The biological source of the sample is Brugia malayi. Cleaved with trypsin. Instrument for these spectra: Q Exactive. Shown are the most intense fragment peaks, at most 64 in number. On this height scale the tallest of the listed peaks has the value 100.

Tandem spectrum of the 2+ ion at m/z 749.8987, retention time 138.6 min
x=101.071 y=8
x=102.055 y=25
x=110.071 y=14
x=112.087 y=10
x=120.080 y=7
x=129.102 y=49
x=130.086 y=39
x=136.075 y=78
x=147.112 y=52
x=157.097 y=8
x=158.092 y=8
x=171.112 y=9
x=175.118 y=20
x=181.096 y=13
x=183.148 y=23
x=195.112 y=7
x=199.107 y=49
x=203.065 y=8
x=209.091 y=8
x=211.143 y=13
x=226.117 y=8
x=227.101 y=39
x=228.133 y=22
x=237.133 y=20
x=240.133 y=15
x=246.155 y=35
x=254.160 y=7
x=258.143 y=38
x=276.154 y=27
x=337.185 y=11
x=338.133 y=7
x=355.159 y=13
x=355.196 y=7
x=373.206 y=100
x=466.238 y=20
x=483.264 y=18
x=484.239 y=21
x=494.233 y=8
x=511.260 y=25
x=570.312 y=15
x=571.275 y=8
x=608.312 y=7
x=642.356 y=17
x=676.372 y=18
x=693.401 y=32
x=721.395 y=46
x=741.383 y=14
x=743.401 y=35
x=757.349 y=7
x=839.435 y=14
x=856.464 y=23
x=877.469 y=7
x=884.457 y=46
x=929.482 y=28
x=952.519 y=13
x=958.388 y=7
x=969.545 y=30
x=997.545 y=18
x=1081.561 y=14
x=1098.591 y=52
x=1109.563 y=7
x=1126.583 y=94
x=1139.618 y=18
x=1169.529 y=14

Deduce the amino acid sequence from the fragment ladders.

Converting the precursor at m/z 749.8987 (2+) to neutral mass gives 1497.783 Da.

The y ions, taken from the C-terminus, build up from water plus a proton (19.018):
y1 147.112: +128.094 = K
y2 276.154: +129.042 = E
y3 373.206: +97.052 = P
The whole peptide (MH+) lies 1125.58 above the last y ion, matching a gap that this step does not resolve

Take a proton (1.007) as the start and read the b series from the N-terminus:
b2 254.160: +253.153 = perhaps P + R (order unknown)
b4 511.260: +257.100 = perhaps A + W, or C(+57.02) + P, or E + Q (order unknown)
b5 608.312: +97.052 = P
b6 721.395: +113.083 = L/I
b7 884.457: +163.062 = Y
b8 997.545: +113.088 = L/I
b9 1126.583: +129.038 = E
From the last b ion to the whole peptide (MH+, less water): 354.20 = a gap that this step does not resolve

Together the steps give {253.153}{257.100}PLYLEPEK, with each open stretch written as its mass. Each L may be isoleucine.

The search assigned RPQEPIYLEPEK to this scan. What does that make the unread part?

- RP: calculated 253.154, observed 253.153
- QE: calculated 257.101, observed 257.100
Its calculated mass is 1497.783 Da, and the precursor gives 1497.783.

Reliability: 0.99
Matched peaks: 373.206 is y(3) | 1126.583 is b(9) | 136.075 is imm(Y) | 147.112 is y(1) | 1098.591 is a(9) | 129.102 is y(1)-H2O | 199.107 is internal EP-CO | 721.395 is b(6) | 884.457 is b(7) | 130.086 is y(1)-NH3 | 227.101 is internal EP | 258.143 is y(2)-H2O | 693.401 is a(6) | 969.545 is a(8) | 276.154 is y(2) | 511.260 is b(4) | 102.055 is imm(E) | 183.148 is internal PI-CO | 856.464 is a(7) | 484.239 is y(4)-H2O | 237.133 is b(2)-NH3 | 483.264 is a(4) | 997.545 is b(8) | 741.383 is precursor-NH3²⁺ | 211.143 is internal PI | 355.159 is internal PQE | 112.087 is imm(R-NH3) | 226.117 is internal PQ | 101.071 is imm(Q) | 209.091 is internal EP-H2O | 494.233 is b(4)-NH3 | 254.160 is b(2) | 1109.563 is b(9)-NH3 | 355.196 is y(3)-H2O | 608.312 is b(5)